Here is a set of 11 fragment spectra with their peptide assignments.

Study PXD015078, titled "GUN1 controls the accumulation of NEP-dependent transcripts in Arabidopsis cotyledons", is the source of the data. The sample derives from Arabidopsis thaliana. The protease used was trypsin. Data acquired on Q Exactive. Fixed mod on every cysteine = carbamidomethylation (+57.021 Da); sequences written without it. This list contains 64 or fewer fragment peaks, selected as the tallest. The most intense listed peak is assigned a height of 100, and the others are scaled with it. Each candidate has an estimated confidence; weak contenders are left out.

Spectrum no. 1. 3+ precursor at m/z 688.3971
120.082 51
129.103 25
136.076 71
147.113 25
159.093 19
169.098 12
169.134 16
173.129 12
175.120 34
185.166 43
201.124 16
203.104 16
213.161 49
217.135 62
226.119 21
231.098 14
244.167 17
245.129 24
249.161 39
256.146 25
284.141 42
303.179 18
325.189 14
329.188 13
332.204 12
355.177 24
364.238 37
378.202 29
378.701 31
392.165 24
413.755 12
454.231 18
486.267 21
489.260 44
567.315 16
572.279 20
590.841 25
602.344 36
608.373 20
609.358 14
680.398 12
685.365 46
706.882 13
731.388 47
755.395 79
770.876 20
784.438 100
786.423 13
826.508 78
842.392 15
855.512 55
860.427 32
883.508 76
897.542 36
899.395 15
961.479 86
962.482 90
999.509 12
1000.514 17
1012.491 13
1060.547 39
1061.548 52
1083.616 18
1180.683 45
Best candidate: TREQGIVVPWAPQVELLK
Match confidence: 0.90
Matched peaks:
129.103  y1-H2O
147.113  y1
159.093  Imm-W
325.189  int PQV
355.177  int PWA
413.755  y7^2+
454.231  int PQVE
567.315  int PQVEL
572.279  b5
590.841  y10^2+
680.398  int PQVELL
685.365  b6
784.438  b7
826.508  y7
855.512  a8
883.508  b8
897.542  y8
1083.616  y9
1180.683  y10

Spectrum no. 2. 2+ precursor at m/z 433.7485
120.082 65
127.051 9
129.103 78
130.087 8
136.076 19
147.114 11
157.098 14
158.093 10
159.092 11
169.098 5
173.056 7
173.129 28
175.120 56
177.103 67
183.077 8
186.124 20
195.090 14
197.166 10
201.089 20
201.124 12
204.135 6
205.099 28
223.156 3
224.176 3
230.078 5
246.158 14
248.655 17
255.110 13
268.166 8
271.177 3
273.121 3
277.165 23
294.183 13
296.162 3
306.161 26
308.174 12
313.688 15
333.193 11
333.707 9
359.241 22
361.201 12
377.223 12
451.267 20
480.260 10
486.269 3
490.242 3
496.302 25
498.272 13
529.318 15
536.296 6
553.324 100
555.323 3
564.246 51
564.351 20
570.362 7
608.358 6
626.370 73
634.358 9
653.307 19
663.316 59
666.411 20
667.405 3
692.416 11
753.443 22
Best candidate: (ac)-ASLGHIAR
Match confidence: 0.99
Matched peaks:
158.093  y1-NH3
175.120  y1
183.077  b2-H2O
201.089  b2
246.158  y2
248.655  y4^2+
277.165  y5^2+
296.162  b3-H2O
308.174  int LGH
333.707  y6^2+
359.241  y3
377.223  y7^2+
490.242  b5-H2O
496.302  y4
536.296  y5-NH3
553.324  y5
666.411  y6
753.443  y7

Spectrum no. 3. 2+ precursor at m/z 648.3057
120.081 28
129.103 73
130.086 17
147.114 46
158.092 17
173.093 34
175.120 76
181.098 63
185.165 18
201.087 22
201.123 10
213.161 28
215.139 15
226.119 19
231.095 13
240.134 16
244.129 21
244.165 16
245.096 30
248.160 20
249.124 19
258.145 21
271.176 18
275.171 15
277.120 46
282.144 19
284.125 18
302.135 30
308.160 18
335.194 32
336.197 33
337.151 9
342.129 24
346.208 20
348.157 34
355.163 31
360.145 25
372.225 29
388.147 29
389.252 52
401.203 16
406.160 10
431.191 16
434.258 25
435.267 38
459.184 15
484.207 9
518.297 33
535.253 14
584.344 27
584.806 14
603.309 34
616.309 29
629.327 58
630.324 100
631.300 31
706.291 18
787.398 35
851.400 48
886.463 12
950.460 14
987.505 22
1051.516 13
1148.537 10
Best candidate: M(ox)PTVTM(ox)EQAQK
Match confidence: 0.90
Matched peaks:
129.103  y1-H2O
130.086  y1-NH3
147.114  y1
181.098  b2-CH4SO
245.096  b2
258.145  y2-NH3
275.171  y2
282.144  b3-CH4SO
346.208  y3
603.309  y5
787.398  y7-CH4SO
851.400  y7
886.463  y8-CH4SO
950.460  y8
987.505  y9-CH4SO
1051.516  y9

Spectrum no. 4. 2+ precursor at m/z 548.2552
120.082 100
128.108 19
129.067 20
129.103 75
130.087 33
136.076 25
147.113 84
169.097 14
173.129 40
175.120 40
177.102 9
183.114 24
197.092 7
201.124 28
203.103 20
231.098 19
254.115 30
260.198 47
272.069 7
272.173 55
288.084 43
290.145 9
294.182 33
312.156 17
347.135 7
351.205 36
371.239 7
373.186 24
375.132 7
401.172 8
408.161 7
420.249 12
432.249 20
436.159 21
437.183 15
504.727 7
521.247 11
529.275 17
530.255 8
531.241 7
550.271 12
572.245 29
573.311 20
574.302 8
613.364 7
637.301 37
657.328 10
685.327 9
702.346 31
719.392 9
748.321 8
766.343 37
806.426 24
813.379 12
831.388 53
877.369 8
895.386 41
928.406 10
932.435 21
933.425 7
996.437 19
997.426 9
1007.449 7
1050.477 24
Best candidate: VTEESLM(ox)DR
Match confidence: 0.99
Matched peaks:
173.129  a2
175.120  y1
183.114  b2-H2O
201.124  b2
290.145  y2
312.156  b3-H2O
373.186  y3-CH4SO
437.183  y3
550.271  y4
637.301  y5
702.346  y6-CH4SO
766.343  y6
831.388  y7-CH4SO
877.369  y7-H2O
895.386  y7
932.435  y8-CH4SO
996.437  y8

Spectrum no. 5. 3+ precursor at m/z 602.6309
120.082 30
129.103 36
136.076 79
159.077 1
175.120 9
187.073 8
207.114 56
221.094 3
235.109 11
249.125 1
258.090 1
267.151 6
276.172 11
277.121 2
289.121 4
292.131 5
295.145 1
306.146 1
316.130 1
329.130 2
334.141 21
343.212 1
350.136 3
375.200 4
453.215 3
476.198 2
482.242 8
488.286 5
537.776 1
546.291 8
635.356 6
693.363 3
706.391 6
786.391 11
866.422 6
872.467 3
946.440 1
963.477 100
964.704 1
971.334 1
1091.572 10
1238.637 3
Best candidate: AYGEFFKPCAFLAER
Match confidence: 0.99
Matched peaks:
120.082  Imm-F
136.076  Imm-Y
159.077  int GE-CO
175.120  y1
187.073  int GE
207.114  a2
221.094  int YG
235.109  b2
249.125  int EF-CO
258.090  int PC
267.151  int FF-CO
276.172  int FK
277.121  int EF
292.131  b3
295.145  int FF
316.130  int GEF-H2O
329.130  int PCA
334.141  int GEF
350.136  int YGE
375.200  y3
476.198  int PCAF
482.242  y8^2+
488.286  y4
537.776  y9-NH3^2+
546.291  y9^2+
635.356  y5
693.363  y11^2+
706.391  y6
786.391  y13^2+
866.422  y7
963.477  y8
1091.572  y9
1238.637  y10

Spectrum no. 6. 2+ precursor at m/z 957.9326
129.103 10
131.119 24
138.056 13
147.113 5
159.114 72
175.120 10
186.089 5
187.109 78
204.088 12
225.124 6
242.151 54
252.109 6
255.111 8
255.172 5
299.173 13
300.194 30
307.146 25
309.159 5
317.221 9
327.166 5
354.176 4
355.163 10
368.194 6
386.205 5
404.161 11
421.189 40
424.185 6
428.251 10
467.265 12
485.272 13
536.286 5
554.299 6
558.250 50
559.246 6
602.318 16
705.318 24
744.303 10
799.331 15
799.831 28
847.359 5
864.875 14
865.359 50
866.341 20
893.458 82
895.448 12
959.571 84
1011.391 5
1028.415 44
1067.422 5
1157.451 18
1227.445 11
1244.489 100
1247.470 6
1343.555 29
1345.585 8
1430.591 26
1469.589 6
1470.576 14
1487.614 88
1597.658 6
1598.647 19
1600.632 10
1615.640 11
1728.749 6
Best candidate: SVLQGSVSEYCFHNCK
Match confidence: 0.99
Matched peaks:
129.103  y1-H2O
147.113  y1
159.114  a2
186.089  int QG
187.109  b2
242.151  int LQ
252.109  int HN
299.173  int LQG
300.194  b3
307.146  y2
386.205  int LQGS
404.161  y3-NH3
421.189  y3
428.251  b4
467.265  b5-H2O
485.272  b5
554.299  b6-H2O
558.250  y4
705.318  y5
744.303  y12^2+
799.331  y13-H2O^2+
799.831  y13-NH3^2+
864.875  y14^2+
865.359  y6
1011.391  y7-NH3
1028.415  y7
1157.451  y8
1227.445  y9-NH3
1244.489  y9
1343.555  y10
1430.591  y11
1469.589  y12-H2O
1470.576  y12-NH3
1487.614  y12
1597.658  y13-H2O
1598.647  y13-NH3
1728.749  y14

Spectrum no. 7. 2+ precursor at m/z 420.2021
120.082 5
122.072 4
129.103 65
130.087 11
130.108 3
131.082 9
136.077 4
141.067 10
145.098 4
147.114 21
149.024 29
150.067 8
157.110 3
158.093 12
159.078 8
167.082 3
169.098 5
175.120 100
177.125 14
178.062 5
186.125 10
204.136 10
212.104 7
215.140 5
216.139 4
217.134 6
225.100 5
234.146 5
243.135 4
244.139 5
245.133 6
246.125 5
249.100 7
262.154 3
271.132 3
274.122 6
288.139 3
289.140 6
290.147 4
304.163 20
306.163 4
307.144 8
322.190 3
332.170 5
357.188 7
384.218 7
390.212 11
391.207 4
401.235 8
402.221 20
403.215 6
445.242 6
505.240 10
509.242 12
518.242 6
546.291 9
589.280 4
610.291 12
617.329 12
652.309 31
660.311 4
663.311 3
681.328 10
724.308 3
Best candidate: GTATGM(ox)ASK
Match confidence: 0.99
Matched peaks:
129.103  y1-H2O
130.087  y1-NH3
130.108  y1-H2O isotope
131.082  a2
141.067  b2-H2O
147.114  y1
159.078  b2
212.104  b3-H2O
234.146  y2
445.242  y5-CH4SO
509.242  y5
546.291  y6-CH4SO
610.291  y6
617.329  y7-CH4SO
663.311  y7-H2O
681.328  y7

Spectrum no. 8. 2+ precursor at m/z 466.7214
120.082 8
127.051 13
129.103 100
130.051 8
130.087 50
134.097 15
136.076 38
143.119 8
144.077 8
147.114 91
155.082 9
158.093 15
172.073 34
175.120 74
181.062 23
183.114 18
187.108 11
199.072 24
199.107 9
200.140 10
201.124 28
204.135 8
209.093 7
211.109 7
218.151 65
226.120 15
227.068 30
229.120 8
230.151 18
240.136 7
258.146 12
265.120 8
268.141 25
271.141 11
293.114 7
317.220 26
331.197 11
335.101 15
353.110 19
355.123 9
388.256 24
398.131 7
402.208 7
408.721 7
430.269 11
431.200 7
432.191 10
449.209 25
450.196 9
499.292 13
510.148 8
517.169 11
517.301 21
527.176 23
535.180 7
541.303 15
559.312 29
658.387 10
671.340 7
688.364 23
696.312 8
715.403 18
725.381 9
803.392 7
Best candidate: EDGNEAVAK
Match confidence: 0.99
Matched peaks:
129.103  y1-H2O
130.087  y1-NH3
147.114  y1
200.140  y2-H2O
201.124  y2-NH3
218.151  y2
227.068  b2-H2O
317.220  y3
388.256  y4
398.131  b4-H2O
499.292  y5-H2O
517.301  y5
527.176  b5-H2O
671.340  y7-NH3
688.364  y7
803.392  y8

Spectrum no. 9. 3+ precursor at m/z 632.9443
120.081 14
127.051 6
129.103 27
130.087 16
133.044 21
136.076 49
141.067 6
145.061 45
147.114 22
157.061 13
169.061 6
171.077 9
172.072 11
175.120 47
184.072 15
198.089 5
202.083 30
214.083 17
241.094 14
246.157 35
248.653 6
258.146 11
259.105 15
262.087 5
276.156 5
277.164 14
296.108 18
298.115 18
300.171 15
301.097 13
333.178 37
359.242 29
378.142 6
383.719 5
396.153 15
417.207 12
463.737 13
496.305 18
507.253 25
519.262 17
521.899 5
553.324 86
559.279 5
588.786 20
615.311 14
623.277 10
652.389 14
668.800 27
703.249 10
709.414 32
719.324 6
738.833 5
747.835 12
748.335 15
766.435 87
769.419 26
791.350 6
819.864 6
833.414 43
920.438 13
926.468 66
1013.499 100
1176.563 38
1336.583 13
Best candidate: SGGGGSGTCYSCGGVGHIAR
Match confidence: 0.99
Matched peaks:
127.051  b2-H2O
133.044  Imm-C(cam)
136.076  Imm-Y
145.061  b2
172.072  int GGG
175.120  y1
184.072  b3-H2O
202.083  b3
241.094  b4-H2O
246.157  y2
248.653  y4^2+
259.105  b4
262.087  int TC
277.164  y5^2+
298.115  b5-H2O
359.242  y3
383.719  y8^2+
463.737  y9^2+
496.305  y4
507.253  y10^2+
553.324  y5
588.786  y11^2+
652.389  y6
668.800  y12^2+
703.249  b9-H2O
709.414  y7
719.324  y13^2+
738.833  y14-H2O^2+
747.835  y14^2+
748.335  y14^2+ isotope
766.435  y8
791.350  y15^2+
819.864  y16^2+
926.468  y9
1013.499  y10
1176.563  y11
1336.583  y12

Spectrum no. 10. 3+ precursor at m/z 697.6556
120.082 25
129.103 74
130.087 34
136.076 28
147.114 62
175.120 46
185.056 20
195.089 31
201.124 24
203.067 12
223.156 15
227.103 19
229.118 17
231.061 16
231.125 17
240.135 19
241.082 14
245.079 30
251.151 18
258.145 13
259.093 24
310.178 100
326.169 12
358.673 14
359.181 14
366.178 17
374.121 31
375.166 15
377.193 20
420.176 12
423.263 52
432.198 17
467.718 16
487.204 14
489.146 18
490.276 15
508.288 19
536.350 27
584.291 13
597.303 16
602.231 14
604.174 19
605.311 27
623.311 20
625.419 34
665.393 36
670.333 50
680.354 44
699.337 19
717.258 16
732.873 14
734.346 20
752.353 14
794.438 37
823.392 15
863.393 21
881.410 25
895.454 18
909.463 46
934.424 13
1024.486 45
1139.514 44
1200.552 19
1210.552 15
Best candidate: EKHIDEEADDDEEIIYK
Match confidence: 0.99
Matched peaks:
129.103  y1-H2O
130.087  y1-NH3
136.076  Imm-Y
147.114  y1
201.124  int ID-CO
203.067  int DD-CO
223.156  int HI-CO
229.118  int ID
231.061  int DD
240.135  b2-H2O
241.082  int EE-H2O
245.079  int DE
251.151  int HI
258.145  b2
259.093  int EE
310.178  y2
366.178  int HID
374.121  int DEE
377.193  b3-H2O
423.263  y3
432.198  b7-H2O^2+
467.718  b8-H2O^2+
487.204  int IDEE
489.146  int DDEE
490.276  b4-H2O
508.288  b4
536.350  y4
605.311  b5-H2O
623.311  b5
665.393  y5
734.346  b6-H2O
752.353  b6
794.438  y6
863.393  b7-H2O
881.410  b7
909.463  y7
934.424  b8-H2O
1024.486  y8
1139.514  y9
1210.552  y10

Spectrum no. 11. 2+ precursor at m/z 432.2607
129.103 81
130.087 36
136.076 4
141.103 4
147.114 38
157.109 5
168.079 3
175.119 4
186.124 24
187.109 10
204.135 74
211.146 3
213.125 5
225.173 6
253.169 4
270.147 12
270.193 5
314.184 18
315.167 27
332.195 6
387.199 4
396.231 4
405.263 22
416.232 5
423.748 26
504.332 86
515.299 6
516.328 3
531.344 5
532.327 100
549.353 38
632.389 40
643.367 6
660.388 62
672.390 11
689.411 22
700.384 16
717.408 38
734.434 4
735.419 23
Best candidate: RLYVQGK
Match confidence: 0.98
Matched peaks:
129.103  y1-H2O
130.087  y1-NH3
136.076  Imm-Y
147.114  y1
186.124  y2-H2O
187.109  y2-NH3
204.135  y2
253.169  b2-NH3
270.193  b2
314.184  y3-H2O
315.167  y3-NH3
332.195  y3
405.263  a3
416.232  b3-NH3
423.748  precursor-NH3^2+
504.332  a4
515.299  b4-NH3
532.327  b4
632.389  a5
643.367  b5-NH3
660.388  b5
689.411  a6
700.384  b6-NH3
717.408  b6